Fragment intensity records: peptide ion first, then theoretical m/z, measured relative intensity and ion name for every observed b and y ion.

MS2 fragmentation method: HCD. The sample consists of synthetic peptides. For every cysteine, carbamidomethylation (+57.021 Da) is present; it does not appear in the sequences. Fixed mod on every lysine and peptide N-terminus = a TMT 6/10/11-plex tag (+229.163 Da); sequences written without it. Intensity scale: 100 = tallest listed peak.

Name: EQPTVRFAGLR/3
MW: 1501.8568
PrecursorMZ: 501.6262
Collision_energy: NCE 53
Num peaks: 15
175.119 86 y1
288.203 4 y2
345.224 12 y3
359.213 98 b1
360.219 10 y6²⁺
409.753 2 y7²⁺
416.262 18 y4
460.277 6 y8²⁺
470.774 8 b6²⁺
487.271 100 b2
508.804 2 y9²⁺
563.330 21 y5
584.324 9 b3
685.372 16 b4
784.440 4 b5

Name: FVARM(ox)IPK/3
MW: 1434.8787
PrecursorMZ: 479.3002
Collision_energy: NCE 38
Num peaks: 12
237.168 17 y2²⁺
352.226 29 b4²⁺
376.276 17 y1
377.239 8 b1
425.744 4 b5²⁺
473.328 100 y2
476.307 20 b2
480.797 1 y6²⁺
530.331 2 y7²⁺
547.344 13 b3
586.413 9 y3
1060.617 4 b7

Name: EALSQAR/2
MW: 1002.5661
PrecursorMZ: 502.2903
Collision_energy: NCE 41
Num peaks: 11
175.119 100 y1
246.156 11 y2
359.213 50 b1
430.250 70 b2
461.247 9 y4
543.334 63 b3
574.331 13 y5
630.366 49 b4
645.368 53 y6
758.425 29 b5
829.462 15 b6

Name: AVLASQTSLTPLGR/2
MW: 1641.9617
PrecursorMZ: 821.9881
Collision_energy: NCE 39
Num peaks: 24
175.119 26 y1
232.140 7 y2
301.207 100 b1
345.224 2 y3
400.276 83 b2
442.277 37 y4
513.360 55 b3
543.325 8 y5
584.397 38 b4
656.409 5 y6
671.429 14 b5
743.441 8 y7
799.488 12 b6
844.489 9 y8
900.535 8 b7
972.547 5 y9
987.567 10 b8
1059.579 18 y10
1100.651 5 b9
1130.616 21 y11
1201.699 8 b10
1243.700 19 y12
1298.752 2 b11
1342.769 11 y13

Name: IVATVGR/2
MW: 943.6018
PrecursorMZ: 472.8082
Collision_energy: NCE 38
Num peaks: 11
175.119 100 y1
232.140 6 y2
252.150 4 y5²⁺
331.209 5 y3
343.254 29 b1
442.323 16 b2
503.294 13 y5
513.360 23 b3
602.362 36 y6
614.407 43 b4
713.476 8 b5

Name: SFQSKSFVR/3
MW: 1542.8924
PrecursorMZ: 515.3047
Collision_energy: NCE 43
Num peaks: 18
175.119 100 y1
274.187 6 y2
317.202 29 b1
421.256 6 y3
433.276 2 y5²⁺
464.271 25 b2
476.793 5 y6²⁺
508.288 10 y4
518.813 30 b5²⁺
540.822 9 y7²⁺
562.329 46 b6²⁺
592.329 17 b3
614.356 12 y8²⁺
635.863 17 b7²⁺
679.361 11 b4
685.398 15 b8²⁺
952.578 3 y6
1080.636 2 y7

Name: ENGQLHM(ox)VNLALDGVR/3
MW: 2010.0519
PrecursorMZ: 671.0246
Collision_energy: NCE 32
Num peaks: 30
175.119 16 y1
331.209 68 y3
359.213 4 b1
446.236 8 y4
454.743 100 b6²⁺
473.256 3 b2
528.261 61 b7²⁺
530.277 5 b3
552.298 2 y10²⁺
559.320 13 y5
577.795 16 b8²⁺
620.827 22 y11²⁺
630.357 42 y6
634.816 25 b9²⁺
658.336 59 b4
677.369 8 y12²⁺
691.358 17 b10²⁺
726.877 11 b11²⁺
743.441 33 y7
769.909 1 y14²⁺
771.420 93 b5
783.419 3 b12²⁺
840.932 11 b13²⁺
857.484 58 y8
869.443 5 b14²⁺
908.479 12 b6
918.977 3 b15²⁺
956.552 55 y9
1103.588 19 y10
1240.647 3 y11

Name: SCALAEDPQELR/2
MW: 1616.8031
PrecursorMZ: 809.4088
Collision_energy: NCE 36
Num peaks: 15
175.119 10 y1
288.203 15 y2
317.202 6 b1
477.233 6 b2
548.270 12 b3
642.357 100 y5
661.354 12 b4
732.391 8 b5
861.434 8 b6
957.464 3 y8
976.461 57 b7
1070.548 2 y9
1141.585 3 y10
1301.615 2 y11
1330.615 2 b10

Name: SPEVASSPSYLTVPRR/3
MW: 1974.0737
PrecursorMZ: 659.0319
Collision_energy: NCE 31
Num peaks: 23
175.119 56 y1
214.640 12 y3²⁺
317.202 46 b1
428.273 32 y3
452.772 8 y7²⁺
543.298 35 b3
544.814 49 y9²⁺
588.330 14 y10²⁺
628.389 38 y5
631.846 24 y11²⁺
642.366 44 b4
713.403 40 b5
716.899 29 y13²⁺
741.473 18 y6
781.420 15 y14²⁺
800.435 26 b6
829.947 100 y15²⁺
887.467 73 b7
900.988 38 b15²⁺
904.536 17 y7
991.568 9 y8
1088.621 18 y9
1234.615 12 b10

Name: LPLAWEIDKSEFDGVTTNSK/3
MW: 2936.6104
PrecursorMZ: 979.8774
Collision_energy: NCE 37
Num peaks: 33
343.254 100 b1
376.276 19 y1
463.308 14 y2
468.272 3 y7²⁺
553.391 11 b3
577.351 11 y3
624.428 14 b4
678.398 10 y4
762.963 2 b9²⁺
779.446 15 y5
806.479 1 b10²⁺
810.508 4 b5
871.000 2 b11²⁺
878.514 3 y6
885.986 15 y12²⁺
935.536 24 y7
939.550 6 b6
943.499 2 y13²⁺
944.535 2 b12²⁺
1000.041 2 y14²⁺
1002.048 6 b13²⁺
1030.559 2 b14²⁺
1050.563 4 y8
1052.634 1 b7
1064.562 3 y15²⁺
1080.093 1 b15²⁺
1157.602 3 y16²⁺
1167.661 4 b8
1193.121 3 y17²⁺
1197.631 4 y9
1298.189 8 y19²⁺
1326.674 1 y10
1413.706 2 y11

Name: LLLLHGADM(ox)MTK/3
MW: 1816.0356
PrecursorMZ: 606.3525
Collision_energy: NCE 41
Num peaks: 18
343.254 23 b1
376.276 28 y1
410.286 19 b5²⁺
438.797 24 b6²⁺
456.338 54 b2
474.316 7 b7²⁺
477.323 34 y2
531.829 23 b8²⁺
568.276 2 y8²⁺
569.422 100 b3
605.347 2 b9²⁺
608.364 21 y3
682.506 82 b4
755.399 2 y4
819.565 2 b5
870.426 2 y5
998.485 3 y7
1062.651 1 b8

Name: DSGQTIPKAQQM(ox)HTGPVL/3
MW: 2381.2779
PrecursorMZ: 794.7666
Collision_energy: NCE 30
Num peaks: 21
231.170 6 y2
328.223 53 y3
345.197 35 b1
385.245 29 y4
432.229 12 b2
486.292 29 y5
617.309 29 b4
623.351 29 y6
643.379 53 b8²⁺
678.898 47 b9²⁺
718.357 94 b5
742.927 71 b10²⁺
770.387 6 y7
776.429 41 y12²⁺
806.957 100 b11²⁺
831.441 65 b6
880.474 53 b12²⁺
949.004 47 b13²⁺
999.528 18 b14²⁺
1019.551 12 y17²⁺
1028.038 18 b15²⁺

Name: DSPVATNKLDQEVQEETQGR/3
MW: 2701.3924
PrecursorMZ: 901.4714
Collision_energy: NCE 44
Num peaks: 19
175.119 42 y1
232.140 15 y2
345.197 100 b1
360.199 16 y3
432.229 63 b2
461.247 27 y4
529.282 12 b3
590.289 20 y5
628.350 46 b4
636.372 10 b8²⁺
692.914 7 b9²⁺
699.387 29 b5
750.427 28 b10²⁺
800.435 8 b6
878.978 10 b12²⁺
914.478 13 b7
946.459 20 y8
1203.560 34 y10
1318.587 11 y11